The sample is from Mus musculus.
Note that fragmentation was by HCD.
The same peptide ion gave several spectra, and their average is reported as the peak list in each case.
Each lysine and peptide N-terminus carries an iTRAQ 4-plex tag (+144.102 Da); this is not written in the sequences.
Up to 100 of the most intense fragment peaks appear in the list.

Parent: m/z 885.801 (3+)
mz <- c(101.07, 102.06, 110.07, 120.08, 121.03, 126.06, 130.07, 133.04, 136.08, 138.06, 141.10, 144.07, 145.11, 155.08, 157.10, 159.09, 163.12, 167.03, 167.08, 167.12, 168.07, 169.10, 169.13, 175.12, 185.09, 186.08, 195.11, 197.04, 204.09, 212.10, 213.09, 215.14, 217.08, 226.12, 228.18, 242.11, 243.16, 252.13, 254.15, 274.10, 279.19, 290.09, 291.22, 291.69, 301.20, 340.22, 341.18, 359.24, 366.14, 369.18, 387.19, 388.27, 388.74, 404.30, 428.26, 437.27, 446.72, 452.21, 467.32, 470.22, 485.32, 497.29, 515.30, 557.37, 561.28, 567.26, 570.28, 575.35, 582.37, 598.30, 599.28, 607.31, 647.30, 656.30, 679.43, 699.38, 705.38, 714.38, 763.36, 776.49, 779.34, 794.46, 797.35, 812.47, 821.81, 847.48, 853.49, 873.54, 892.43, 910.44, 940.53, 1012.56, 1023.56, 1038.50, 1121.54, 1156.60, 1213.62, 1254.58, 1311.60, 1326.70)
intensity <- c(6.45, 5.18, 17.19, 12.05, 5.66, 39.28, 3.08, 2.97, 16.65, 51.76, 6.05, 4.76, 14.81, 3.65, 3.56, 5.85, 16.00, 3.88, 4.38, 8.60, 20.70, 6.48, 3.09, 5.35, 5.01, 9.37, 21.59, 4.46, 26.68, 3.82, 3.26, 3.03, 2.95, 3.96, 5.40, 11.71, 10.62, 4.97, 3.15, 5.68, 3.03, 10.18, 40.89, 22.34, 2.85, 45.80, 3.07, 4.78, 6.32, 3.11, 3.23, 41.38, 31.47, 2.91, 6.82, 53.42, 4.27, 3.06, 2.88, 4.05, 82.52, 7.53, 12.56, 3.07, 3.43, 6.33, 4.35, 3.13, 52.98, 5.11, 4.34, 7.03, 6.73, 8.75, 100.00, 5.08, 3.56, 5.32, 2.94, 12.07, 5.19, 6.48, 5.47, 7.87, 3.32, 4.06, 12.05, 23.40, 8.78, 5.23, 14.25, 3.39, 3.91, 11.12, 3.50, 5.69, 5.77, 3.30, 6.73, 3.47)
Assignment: TLSS[Phospho]PSLQTDGLTASVPPPPPPK
Est. probability: 0.70
Alternatives: TLS[Phospho]SPSLQTDGLTASVPPPPPPK (confidence 0.30)
The peaks do not settle the modification site.
Protein: Dedicator of cytokinesis protein 5 (Dock5, B2RY04); Species: Mus musculus
Peak annotations (top candidate): {"101.07": "imm. Q", "145.11": "tag ion", "157.10": "PS-CO internal", "167.08": "PS-H2O internal", "167.12": "PP-CO internal", "185.09": "PS internal", "195.11": "PP internal", "215.14": "LT internal", "217.08": "TD internal", "243.16": "y3++", "274.10": "TDG internal", "291.22": "y1", "291.69": "y4++", "340.22": "y5++", "359.24": "b2", "387.19": "TDGL internal", "388.27": "y2", "388.74": "y6++", "428.26": "b3-H2O", "437.27": "y7++", "467.32": "y3-H2O", "485.32": "y3", "515.30": "b4-H3PO4", "582.37": "y4", "679.43": "y5", "699.38": "b6-H3PO4", "779.34": "b6-H2O", "797.35": "b6", "812.47": "b7-H3PO4", "873.54": "y7", "892.43": "b7-H2O", "910.44": "b7", "940.53": "b8-H3PO4", "1038.50": "b8", "1121.54": "b9-H2O", "1156.60": "b10-H3PO4", "1213.62": "b11-H3PO4", "1254.58": "b10", "1311.60": "b11", "1326.70": "b12-H3PO4"}